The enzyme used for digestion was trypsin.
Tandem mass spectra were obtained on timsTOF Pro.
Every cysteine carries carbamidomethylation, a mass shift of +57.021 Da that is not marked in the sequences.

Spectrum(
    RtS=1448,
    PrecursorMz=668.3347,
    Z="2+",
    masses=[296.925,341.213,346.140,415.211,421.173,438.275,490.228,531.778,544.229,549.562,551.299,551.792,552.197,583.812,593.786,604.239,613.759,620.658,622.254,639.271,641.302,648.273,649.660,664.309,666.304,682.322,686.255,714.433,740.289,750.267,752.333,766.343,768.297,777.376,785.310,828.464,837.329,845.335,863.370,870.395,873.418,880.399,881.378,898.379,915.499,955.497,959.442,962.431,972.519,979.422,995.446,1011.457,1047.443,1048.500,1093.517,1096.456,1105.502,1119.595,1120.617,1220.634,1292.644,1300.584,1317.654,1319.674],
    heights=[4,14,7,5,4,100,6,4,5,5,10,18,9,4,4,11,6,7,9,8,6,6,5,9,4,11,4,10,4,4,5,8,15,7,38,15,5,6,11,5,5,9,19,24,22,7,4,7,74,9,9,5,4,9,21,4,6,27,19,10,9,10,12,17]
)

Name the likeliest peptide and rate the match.
DTFGSNYIPPPK
Confidence: firm

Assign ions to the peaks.
438.275 -> y4, 972.519 -> y9, 785.310 -> b7, 1119.595 -> y10, 898.379 -> b8, 915.499 -> y8, 881.378 -> b8-NH3, 551.792 -> y10-NH3++, 828.464 -> y7, 768.297 -> b7-NH3, 341.213 -> y3, 604.239 -> b6-H2O, 1220.634 -> y11, 551.299 -> y10-H2O++, 880.399 -> b8-H2O, 995.446 -> b9, 622.254 -> b6, 346.140 -> b3-H2O, 955.497 -> y9-NH3, 421.173 -> b4